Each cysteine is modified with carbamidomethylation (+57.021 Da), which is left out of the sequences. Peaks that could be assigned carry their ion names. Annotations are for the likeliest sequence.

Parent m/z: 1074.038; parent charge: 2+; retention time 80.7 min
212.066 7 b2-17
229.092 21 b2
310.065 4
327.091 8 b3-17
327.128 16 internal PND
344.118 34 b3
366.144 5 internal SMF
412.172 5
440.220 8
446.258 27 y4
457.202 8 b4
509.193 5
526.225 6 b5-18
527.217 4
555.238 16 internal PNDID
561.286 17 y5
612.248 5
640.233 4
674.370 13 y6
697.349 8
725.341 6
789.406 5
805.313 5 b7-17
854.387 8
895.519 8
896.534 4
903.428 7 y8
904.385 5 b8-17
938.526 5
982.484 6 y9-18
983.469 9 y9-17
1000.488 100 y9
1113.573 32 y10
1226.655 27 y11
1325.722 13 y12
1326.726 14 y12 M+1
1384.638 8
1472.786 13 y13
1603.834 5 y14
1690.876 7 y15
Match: NNDLSMFVLLPNDIDGLEK (99%)
Modified residues: none | Chemical formula: C94H151N23O32S | Protein: Serpin B13 (SERPINB13, Q9UIV8) | Taxon: Homo sapiens | Neutral mass: 2146.061 Da | Stretches of unproven order: N12-D13, G16-K19

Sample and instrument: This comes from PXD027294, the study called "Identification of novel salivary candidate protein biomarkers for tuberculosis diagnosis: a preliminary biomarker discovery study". The sample is from Homo sapiens. Sample details: material: saliva. Proteins were proteolysed with trypsin. Acquired on Q Exactive with HCD.